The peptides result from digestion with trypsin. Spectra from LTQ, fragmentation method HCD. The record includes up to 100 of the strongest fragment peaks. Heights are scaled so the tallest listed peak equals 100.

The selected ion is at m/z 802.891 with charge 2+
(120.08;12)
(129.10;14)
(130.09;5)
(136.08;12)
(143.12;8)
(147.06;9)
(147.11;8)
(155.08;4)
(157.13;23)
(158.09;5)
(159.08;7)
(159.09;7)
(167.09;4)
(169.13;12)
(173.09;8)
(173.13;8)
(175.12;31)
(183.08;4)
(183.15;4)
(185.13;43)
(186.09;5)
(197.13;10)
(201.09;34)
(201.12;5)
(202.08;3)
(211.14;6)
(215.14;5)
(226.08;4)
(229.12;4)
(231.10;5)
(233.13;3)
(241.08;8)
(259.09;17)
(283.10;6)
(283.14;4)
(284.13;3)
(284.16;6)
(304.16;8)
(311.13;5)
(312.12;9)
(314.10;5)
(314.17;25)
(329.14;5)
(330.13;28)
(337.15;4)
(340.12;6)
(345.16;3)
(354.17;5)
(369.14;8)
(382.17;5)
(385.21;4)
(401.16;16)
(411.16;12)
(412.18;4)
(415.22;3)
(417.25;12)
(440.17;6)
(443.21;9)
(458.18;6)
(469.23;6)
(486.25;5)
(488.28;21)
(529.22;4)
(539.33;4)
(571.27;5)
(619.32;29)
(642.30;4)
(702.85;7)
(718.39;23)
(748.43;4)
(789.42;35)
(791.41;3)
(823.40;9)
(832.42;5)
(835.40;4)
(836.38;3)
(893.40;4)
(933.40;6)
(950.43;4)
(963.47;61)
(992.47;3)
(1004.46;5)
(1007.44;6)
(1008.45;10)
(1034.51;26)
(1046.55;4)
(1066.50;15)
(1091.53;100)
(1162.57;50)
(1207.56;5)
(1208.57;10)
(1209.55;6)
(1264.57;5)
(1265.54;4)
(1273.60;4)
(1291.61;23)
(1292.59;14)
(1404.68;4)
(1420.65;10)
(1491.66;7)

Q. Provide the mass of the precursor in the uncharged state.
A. Neutral mass: 1603.767 Da; formula: (m/z − 1.00728) × 2.

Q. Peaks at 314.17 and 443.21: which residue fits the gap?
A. The peaks are 129.04 apart, matching glutamate (E) with residue mass 129.04.

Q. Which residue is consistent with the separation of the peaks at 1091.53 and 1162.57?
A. Gap 71.04: alanine (A), residue mass 71.04.

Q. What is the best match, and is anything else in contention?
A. IAEEAGAC(pam)AVMALER - 90%

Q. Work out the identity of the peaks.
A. 1091.53 (y10) | 963.47 (y8) | 1162.57 (y11) | 185.13 (b2) | 789.42 (y7) | 201.09 (internal-AE) | 175.12 (y1) | 619.32 (y5) | 330.13 (internal-AEE) | 1034.51 (y9) | 314.17 (b3) | 718.39 (y6) | 157.13 (a2) | 1291.61 (y12) | 488.28 (y4) | 259.09 (internal-EE) | 401.16 (internal-AEEA) | 417.25 (y3) | 1420.65 (y13) | 443.21 (b4) | 312.12 (internal-AEE-18) | 304.16 (y2) | 241.08 (internal-EE-18) | 173.09 (internal-AE-28) | 329.14 (internal-EAGA) | 158.09 (y1-17) | 571.27 (b6) | 231.10 (internal-EE-28) | 183.08 (internal-AE-18) | 1273.60 (y12-18) | 642.30 (b7) | 345.16 (internal-C(pam)AV)